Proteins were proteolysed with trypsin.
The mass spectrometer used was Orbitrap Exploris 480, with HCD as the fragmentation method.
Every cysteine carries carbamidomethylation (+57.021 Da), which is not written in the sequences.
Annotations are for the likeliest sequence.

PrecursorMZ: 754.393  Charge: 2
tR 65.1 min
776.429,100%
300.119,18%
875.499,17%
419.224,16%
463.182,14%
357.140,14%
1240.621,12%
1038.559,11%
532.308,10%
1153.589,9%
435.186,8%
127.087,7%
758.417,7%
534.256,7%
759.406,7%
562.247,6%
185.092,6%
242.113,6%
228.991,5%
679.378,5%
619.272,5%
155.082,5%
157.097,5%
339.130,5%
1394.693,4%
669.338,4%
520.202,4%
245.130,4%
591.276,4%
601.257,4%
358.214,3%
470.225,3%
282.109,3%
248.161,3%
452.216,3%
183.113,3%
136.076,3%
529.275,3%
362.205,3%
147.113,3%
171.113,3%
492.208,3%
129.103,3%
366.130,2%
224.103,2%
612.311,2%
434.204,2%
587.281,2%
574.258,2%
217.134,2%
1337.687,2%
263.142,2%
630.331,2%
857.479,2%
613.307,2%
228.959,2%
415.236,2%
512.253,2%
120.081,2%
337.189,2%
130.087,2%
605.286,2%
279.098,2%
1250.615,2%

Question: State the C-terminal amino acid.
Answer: K (lysine).

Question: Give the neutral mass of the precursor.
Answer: 1506.771 Da, from (m/z − 1.00728) × 2.

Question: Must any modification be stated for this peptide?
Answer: None.

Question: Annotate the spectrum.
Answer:
immonium F 120.081
internal GP-28 127.087
y1-18 129.103
y1-17 130.087
immonium Y 136.076
y1 147.113
internal GP 155.082
internal PS-28 157.097
b2 171.113
internal PS 185.092
internal PF-28 217.134
internal GPS-18 224.103
internal GPS 242.113
internal PF 245.130
y2 248.161
internal DY 279.098
internal PSD-18 282.109
internal PSD 300.119
b4-18 337.189
internal GPSD 357.140
internal PFL 358.214
y3 362.205
internal SDY 366.130
internal PFLG 415.236
y4 419.224
b5-18 452.216
internal PSDY 463.182
b5 470.225
internal PFLGN 529.275
y5 532.308
internal PSDYV 562.247
y12^2 669.338
y6 679.378
y7-18 758.417
y7-17 759.406
y7 776.429
y8 875.499
y9 1038.559
y10 1153.589
y11 1240.621
y12 1337.687
y13 1394.693

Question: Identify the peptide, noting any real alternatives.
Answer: IGPSDYVPFLGNTK - almost certain, 99%